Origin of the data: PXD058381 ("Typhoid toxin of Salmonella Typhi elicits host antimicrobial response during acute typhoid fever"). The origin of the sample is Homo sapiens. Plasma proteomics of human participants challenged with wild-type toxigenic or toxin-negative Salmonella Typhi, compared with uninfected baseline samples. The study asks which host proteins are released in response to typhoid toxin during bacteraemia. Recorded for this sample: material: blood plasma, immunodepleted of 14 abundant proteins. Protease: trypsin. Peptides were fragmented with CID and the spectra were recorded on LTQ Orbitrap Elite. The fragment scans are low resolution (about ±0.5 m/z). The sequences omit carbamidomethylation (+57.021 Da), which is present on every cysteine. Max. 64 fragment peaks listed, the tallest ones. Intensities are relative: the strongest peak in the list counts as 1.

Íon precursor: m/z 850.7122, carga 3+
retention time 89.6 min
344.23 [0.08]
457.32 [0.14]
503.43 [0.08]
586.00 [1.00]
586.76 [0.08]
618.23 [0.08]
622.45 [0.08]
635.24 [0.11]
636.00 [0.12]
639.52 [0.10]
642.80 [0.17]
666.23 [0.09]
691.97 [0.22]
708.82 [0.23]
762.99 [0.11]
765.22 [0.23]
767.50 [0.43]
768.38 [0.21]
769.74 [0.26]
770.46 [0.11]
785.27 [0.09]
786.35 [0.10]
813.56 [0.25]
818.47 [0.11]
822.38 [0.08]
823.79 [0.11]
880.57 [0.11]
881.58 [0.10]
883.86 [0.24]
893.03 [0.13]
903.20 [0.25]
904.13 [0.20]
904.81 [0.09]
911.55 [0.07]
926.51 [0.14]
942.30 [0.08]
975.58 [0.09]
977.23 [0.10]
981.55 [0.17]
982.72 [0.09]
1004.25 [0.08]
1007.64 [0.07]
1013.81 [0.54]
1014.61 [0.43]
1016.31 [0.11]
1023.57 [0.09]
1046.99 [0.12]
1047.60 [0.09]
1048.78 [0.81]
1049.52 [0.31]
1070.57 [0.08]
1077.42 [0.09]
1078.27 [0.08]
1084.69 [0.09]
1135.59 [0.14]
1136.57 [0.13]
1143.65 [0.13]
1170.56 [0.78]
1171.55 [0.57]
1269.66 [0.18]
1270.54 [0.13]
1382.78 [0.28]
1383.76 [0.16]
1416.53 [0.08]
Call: SCPTCTDSLLN(+0.98)GDFTITYDVNR
How sure: favoured
Precursor neutral mass: 2549.115 Da
Annotated peaks: {"y4": 503.43, "y10++": 622.45, "y5": 666.23, "y12++": 708.82, "y13++": 765.22, "y6": 767.50, "y6 iso1": 768.38, "b14++": 785.27, "b7": 822.38, "y7": 880.57, "y8": 981.55, "y8 iso1": 982.72, "b10": 1135.59}